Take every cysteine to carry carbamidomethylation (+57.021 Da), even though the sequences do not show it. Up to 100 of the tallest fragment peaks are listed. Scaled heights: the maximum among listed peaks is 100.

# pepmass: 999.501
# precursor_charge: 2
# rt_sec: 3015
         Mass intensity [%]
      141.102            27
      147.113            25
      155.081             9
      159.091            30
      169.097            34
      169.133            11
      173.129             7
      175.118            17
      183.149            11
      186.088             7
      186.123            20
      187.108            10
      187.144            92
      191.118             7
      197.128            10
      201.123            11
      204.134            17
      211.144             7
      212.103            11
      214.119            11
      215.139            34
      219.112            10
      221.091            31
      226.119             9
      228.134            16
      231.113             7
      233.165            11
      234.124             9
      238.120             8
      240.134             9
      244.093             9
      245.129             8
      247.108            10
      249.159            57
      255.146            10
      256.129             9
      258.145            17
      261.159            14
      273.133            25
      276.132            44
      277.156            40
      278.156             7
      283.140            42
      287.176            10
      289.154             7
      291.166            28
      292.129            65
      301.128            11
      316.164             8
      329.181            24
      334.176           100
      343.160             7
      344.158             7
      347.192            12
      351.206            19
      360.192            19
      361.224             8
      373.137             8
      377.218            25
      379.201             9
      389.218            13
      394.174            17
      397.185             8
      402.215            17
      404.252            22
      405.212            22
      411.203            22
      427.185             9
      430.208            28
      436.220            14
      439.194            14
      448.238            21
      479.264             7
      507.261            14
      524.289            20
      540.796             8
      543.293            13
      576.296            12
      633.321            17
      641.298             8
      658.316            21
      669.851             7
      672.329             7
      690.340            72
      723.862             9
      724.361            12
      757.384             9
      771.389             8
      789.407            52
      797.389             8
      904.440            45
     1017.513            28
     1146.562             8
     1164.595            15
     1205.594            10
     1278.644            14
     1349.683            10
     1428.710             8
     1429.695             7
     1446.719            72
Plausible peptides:
* LYGAFPANFLDVGGGATAEK [0.99]
Intensity explained: 52%; Backbone bonds with an ion: 16 of 19; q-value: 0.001; Protein: Succinate--CoA ligase [ADP-forming] subunit beta (sucC_1, A0A9W6GSV9); Location: 288-307; Precursor neutral mass: 1996.987 Da; Residues the ladder does not order: L1-Y2, G15-A16, A18-E19
Marked peaks: [(147.113, "y1"), (186.088, "GGA internal"), (214.119, "VGG internal"), (249.159, "a2"), (258.145, "y2-H2O"), (276.132, "GAF internal"), (277.156, "b2"), (283.140, "PAN internal"), (292.129, "YGA internal"), (316.164, "b3-H2O"), (329.181, "y3-H2O"), (334.176, "b3"), (347.192, "y3"), (377.218, "a4"), (405.212, "b4"), (430.208, "FPAN internal"), (439.194, "YGAF internal"), (448.238, "y4"), (543.293, "PANFL internal"), (576.296, "y6"), (633.321, "y7"), (658.316, "PANFLD internal"), (672.329, "y8-H2O"), (690.340, "y8"), (723.862, "y15++"), (724.361, "y15++ M+1"), (771.389, "y9-H2O"), (789.407, "y9"), (797.389, "y16++"), (904.440, "y10"), (1017.513, "y11"), (1146.562, "y12-H2O"), (1164.595, "y12"), (1278.644, "y13"), (1349.683, "y14"), (1428.710, "y15-H2O"), (1429.695, "y15-NH3"), (1446.719, "y15")]

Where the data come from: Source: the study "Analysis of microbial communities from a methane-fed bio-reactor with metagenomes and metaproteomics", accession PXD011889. Recorded for this sample: organism: bioreactor microbial community (Methylocystis, Pseudoxanthomonas, Meiothermus); treatment: methane with selenate as electron acceptor. Digest: trypsin. Instrument = Q Exactive Plus; fragmentation = HCD.